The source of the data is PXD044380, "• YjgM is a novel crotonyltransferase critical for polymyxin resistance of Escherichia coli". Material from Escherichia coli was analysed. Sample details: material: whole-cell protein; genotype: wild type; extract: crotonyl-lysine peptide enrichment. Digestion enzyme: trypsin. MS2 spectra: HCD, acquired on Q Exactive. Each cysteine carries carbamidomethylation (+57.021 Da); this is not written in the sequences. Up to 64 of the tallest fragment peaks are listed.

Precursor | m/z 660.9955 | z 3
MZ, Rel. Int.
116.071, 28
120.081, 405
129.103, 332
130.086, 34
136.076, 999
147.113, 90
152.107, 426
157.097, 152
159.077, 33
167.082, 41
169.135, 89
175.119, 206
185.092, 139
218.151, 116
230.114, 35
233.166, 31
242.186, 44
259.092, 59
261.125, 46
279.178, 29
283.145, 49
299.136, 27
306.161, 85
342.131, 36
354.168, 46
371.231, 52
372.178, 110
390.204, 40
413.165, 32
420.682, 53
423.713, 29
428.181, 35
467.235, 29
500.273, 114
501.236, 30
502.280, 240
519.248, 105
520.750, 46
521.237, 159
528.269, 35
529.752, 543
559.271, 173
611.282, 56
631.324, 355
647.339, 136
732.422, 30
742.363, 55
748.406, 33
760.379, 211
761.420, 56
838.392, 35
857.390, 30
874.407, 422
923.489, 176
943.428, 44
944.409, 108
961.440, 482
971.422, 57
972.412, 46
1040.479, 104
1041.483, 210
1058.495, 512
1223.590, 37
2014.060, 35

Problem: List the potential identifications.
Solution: IKEELFYPSNEEK(+68.03)MR, 98%

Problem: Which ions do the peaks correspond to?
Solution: y(1) +R = 175.119 | y(2) +M = 306.161 | y(3) +K(+68.03) = 502.280 | y(4) +E = 631.324 | y(6) +NE = 874.407 | y(7) +S = 961.440 | y(8) +P = 1058.495 | y(8)++ = 529.752 | y(9)++ +Y = 611.282 | b(2) +IK = 242.186 | b(3) +E = 371.231 | b(4) +E = 500.273 | b(7) +LFY = 923.489 | y(5)-H2O = 742.363 | y(5)-NH3++ = 372.178 | y(6)-NH3 = 857.390 | y(7)-H2O = 943.428 | y(7)-NH3 = 944.409 | y(8)-H2O = 1040.479 | y(8)-H2O++ = 520.750 | y(8)-NH3++ = 521.237 | int(PS-CO) = 157.097 | int(PS-H2O) = 167.082 | int(PS) = 185.092 | int(EE) = 259.092 | int(YP) = 261.125 | int(PSN) = 299.136 | int(ELF) = 390.204 | int(PSNE) = 428.181 | int(EELF) = 519.248 | immonium F = 120.081 | immonium Y = 136.076

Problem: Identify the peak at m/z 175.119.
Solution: Identity of m/z 175.119: y(1) - the last residue (R), charge 1+.

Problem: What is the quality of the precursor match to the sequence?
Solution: The error is -0.8 ppm relative to the theoretical m/z of 660.9960.

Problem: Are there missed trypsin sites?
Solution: Total missed: 1 (after K2).

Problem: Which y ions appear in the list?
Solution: y1, y2, y3, y4, y6, y7, y8 and y9.